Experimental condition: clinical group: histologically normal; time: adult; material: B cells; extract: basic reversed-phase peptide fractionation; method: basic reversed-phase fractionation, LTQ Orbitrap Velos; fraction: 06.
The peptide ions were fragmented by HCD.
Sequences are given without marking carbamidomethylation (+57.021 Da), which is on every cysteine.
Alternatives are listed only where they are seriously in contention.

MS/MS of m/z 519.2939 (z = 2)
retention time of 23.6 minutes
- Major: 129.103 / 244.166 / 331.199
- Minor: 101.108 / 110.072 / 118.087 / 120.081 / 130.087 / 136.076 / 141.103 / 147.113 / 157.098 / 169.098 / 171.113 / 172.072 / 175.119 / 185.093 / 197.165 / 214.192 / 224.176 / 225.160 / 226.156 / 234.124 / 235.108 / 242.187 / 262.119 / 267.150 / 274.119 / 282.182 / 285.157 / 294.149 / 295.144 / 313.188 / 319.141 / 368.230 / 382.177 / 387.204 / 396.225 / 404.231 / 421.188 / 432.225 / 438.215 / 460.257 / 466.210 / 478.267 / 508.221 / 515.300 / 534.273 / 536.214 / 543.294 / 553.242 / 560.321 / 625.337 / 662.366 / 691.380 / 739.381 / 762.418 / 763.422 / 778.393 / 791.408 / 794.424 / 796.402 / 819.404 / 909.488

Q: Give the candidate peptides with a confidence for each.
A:
1. KLGNFFSPK, probability 99%

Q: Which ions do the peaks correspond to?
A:
mz,ion
101.108,a1
120.081,imm F
129.103,y1-H2O
130.087,y1-NH3
147.113,y1
157.098,SP-CO internal
171.113,LG internal
172.072,GN internal
185.093,SP internal
214.192,a2
224.176,b2-H2O
225.160,b2-NH3
226.156,y2-H2O
234.124,NF-CO internal
235.108,FS internal
242.187,b2
244.166,y2
262.119,NF internal
267.150,FF-CO internal
282.182,b3-NH3
285.157,LGN internal
295.144,FF internal
313.188,y3-H2O
319.141,GNF internal
331.199,y3
382.177,FFS internal
396.225,b4-NH3
432.225,LGNF internal
460.257,y4-H2O
466.210,GNFF internal
478.267,y4
543.294,b5-NH3
560.321,b5
625.337,y5
739.381,y6
778.393,y7-H2O
794.424,b7
796.402,y7
909.488,y8

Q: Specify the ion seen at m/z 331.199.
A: What appears at m/z 331.199 is y3, namely the last 3 residues (SPK), charge 1+.